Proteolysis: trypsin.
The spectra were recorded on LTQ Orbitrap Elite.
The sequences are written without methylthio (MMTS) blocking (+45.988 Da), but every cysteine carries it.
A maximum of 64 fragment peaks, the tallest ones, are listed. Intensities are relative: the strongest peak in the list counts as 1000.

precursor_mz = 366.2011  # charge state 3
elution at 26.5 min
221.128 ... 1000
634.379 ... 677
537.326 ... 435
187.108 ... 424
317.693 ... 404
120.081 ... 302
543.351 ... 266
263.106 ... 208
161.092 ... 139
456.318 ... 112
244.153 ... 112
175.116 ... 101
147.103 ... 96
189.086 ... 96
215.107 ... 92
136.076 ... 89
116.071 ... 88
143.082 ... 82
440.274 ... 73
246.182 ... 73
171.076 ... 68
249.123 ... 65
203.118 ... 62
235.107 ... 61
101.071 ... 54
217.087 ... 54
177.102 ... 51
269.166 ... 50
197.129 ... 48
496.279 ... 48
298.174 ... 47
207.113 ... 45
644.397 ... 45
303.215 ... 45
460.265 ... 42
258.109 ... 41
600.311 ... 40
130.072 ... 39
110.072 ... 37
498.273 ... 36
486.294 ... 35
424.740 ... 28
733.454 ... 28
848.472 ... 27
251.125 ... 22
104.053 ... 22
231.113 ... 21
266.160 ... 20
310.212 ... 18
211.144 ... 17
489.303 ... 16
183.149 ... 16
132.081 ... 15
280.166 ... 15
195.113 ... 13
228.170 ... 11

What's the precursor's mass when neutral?
1095.581 Da, calculated as (m/z − 1.00728) × 3.

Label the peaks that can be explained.
175.12,y1 +R
303.22,y2 +K
440.27,y3 +H
537.33,y4 +P
269.17,y4(2+)
634.38,y5 +P
317.69,y5(2+)
733.45,y6 +V
848.47,y7 +D
424.74,y7(2+)
498.27,y8(2+) +F
249.12,b2 +TF
231.11,b2-18
221.13,a2
195.11,internal PP
197.13,internal VP
266.16,internal HK
460.27,internal PPHK
110.07,imm H
120.08,imm F

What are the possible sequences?
TFDVPPHKR
Match probability: 99%